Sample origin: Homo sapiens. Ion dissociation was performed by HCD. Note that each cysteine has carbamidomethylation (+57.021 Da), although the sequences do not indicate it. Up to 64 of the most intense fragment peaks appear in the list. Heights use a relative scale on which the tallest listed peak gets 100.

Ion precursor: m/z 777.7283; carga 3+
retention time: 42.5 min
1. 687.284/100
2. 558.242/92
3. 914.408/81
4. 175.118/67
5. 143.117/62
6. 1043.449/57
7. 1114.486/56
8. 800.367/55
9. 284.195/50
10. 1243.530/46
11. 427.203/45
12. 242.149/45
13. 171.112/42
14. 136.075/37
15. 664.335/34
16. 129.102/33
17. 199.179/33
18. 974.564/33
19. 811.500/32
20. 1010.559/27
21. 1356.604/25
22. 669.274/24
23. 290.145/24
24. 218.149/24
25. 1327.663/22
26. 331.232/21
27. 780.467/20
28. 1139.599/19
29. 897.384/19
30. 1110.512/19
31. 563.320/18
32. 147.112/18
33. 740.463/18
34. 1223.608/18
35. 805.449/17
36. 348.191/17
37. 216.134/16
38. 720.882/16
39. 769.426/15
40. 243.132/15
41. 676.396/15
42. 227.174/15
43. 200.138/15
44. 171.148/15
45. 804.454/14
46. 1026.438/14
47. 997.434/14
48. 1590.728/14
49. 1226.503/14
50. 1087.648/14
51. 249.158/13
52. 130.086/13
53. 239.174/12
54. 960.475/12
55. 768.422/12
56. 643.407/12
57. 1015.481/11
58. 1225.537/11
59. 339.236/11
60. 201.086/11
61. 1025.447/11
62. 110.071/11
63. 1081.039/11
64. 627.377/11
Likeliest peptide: ELKEKIAYLEAENLEMHDR
Posterior probability: 90%
Not ruled out: none
Formula: C101H163N27O34S
Monoisotopic mass: 2330.1576 Da
Matched intensity: 47%
Protein's organism: Homo sapiens
What each peak is: Imm-H = 110.071, Imm-Y = 136.075, y1 = 175.118, internal EA = 201.086, b2 = 243.132, y2 = 290.145, internal IAY = 348.191, y3 = 427.203, y4 = 558.242, y5-H2O = 669.274, y5 = 687.284, y6 = 800.367, y7-NH3 = 897.384, y7 = 914.408, y8-H2O = 1025.447, y8 = 1043.449, y9 = 1114.486, y10-NH3 = 1226.503, y10 = 1243.530, y11 = 1356.604